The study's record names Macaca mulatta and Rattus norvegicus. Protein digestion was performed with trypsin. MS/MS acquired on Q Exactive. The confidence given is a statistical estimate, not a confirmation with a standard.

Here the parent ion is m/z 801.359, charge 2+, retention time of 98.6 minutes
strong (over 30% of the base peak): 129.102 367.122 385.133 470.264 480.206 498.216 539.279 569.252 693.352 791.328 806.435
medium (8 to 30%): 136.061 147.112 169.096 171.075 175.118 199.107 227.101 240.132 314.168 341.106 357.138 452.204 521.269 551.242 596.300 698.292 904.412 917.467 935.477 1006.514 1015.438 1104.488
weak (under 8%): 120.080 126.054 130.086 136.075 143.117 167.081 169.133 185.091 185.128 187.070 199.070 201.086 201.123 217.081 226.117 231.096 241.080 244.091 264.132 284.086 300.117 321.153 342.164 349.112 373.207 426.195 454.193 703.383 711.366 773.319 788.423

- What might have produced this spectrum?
  (-17.03)-QGDTLAELPGS(+79.97)PPEK
ID confidence: confident
Other contenders: n/a

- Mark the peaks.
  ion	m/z
y1	147.11
y3	373.21
y7	791.33
y8	904.41
y10	1104.49
b3	284.09
b4	385.13
b5	498.22
b6	569.25
b7	698.29
y1-H2O	129.10
y1-NH3	130.09
y5-H3PO4	539.28
y6-H3PO4	596.30
y7-H3PO4	693.35
y7-H2O	773.32
y8-H3PO4	806.44
y9-H3PO4	935.48
y9-H2O	1015.44
y10-H3PO4	1006.51
b4-H2O	367.12
b5-H2O	480.21
b6-H2O	551.24
a4	357.14
internal LA	185.13
internal DT-H2O	199.07
internal PE-CO	199.11
internal AE	201.09
internal DT	217.08
internal PE	227.10
internal LAE	314.17

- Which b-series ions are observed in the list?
  b3, b4, b5, b6 and b7.

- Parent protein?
  Reticulon (EGK_06080, G7NCQ8, Macaca mulatta), residues 443 to 457; number of other genes with the same peptide: 1.

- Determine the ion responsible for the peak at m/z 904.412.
  That peak, m/z 904.412, is y8: the last 8 residues (LPGSPPEK), charge 1+.